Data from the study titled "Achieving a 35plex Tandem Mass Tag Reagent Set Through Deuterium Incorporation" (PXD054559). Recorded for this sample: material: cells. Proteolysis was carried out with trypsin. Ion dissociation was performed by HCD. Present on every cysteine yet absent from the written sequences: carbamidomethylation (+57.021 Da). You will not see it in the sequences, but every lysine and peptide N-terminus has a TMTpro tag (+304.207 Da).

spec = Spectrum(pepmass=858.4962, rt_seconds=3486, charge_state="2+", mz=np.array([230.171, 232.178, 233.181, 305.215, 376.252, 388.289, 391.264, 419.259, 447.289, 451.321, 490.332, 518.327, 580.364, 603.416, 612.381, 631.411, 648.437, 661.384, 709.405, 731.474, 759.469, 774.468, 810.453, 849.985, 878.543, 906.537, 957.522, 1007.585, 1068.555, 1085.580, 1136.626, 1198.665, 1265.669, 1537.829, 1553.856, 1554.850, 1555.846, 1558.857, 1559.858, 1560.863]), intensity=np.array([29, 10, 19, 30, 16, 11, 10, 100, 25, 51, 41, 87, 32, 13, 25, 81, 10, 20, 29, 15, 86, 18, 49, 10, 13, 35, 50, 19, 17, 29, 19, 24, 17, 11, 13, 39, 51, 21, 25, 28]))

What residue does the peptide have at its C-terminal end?
K, lysine.

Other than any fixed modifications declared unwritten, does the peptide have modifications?
None.

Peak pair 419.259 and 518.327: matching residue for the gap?
The spacing comes out at 99.068. That corresponds to valine (V), residue mass 99.068.

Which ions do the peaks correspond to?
{"305.215": "tag ion", "391.264": "a1", "419.259": "b1", "451.321": "y1", "490.332": "a2", "518.327": "b2", "580.364": "y2", "603.416": "a3", "631.411": "b3", "709.405": "y3", "731.474": "a4", "759.469": "b4", "810.453": "y4", "849.985": "prec-NH3²⁺", "878.543": "a5", "906.537": "b5", "957.522": "y5", "1007.585": "b6", "1068.555": "y6-NH3", "1085.580": "y6", "1136.626": "b7", "1198.665": "y7", "1265.669": "b8"}

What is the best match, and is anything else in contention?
{"NVLQFTEEK": "99%"}

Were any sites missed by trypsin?
None.